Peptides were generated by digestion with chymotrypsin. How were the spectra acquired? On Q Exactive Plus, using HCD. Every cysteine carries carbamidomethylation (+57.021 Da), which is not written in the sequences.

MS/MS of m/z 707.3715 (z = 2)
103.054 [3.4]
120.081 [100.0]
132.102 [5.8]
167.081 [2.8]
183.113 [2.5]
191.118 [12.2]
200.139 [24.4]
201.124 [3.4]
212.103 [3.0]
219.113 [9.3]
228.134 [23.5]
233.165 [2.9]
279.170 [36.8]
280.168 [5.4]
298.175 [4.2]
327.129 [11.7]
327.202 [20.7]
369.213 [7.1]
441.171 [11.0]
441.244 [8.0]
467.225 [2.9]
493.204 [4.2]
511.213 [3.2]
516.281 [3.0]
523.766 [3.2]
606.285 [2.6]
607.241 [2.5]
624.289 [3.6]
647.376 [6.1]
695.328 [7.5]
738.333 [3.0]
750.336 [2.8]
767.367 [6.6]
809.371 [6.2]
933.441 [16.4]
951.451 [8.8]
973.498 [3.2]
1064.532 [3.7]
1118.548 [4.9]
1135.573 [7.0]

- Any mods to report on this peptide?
  No, nothing to report.

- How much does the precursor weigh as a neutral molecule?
  Mass (neutral) 1412.728 Da, computed as (m/z − 1.00728) × 2.

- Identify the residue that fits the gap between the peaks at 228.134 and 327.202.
  It works out to 99.068, which fits valine (V) (residue mass 99.068).

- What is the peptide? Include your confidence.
  NLVNPNDPSLAFL - 99%

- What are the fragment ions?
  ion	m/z
y1	132.102
y2	279.170
y6	647.376
y9	973.498
b2	228.134
b3	327.202
b4	441.244
b7	767.367
b9	951.451
b10	1064.532
b11	1135.573
b7-NH3	750.336
b9-H2O	933.441
b11-NH3	1118.548
a2	200.139
int SL-H2O	183.113
int AF-CO	191.118
int SL	201.124
int NP	212.103
int AF	219.113
int PSL	298.175
int PND	327.129
int PSLA	369.213
int NPND	441.171
int PNDPS	511.213
int PSLAF	516.281
immonium F	120.081

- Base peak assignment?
  Peak at m/z 120.081, assigned immonium F: the immonium ion of phenylalanine.

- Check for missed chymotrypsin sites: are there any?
  Cleavage did not occur after L2, L10 and F12; the total is 3.

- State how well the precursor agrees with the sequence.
  The expected m/z is 707.3723, making the error -1.1 ppm.

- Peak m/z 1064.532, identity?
  The ion b10 accounts for m/z 1064.532: the first 10 residues (NLVNPNDPSL), charge 1+.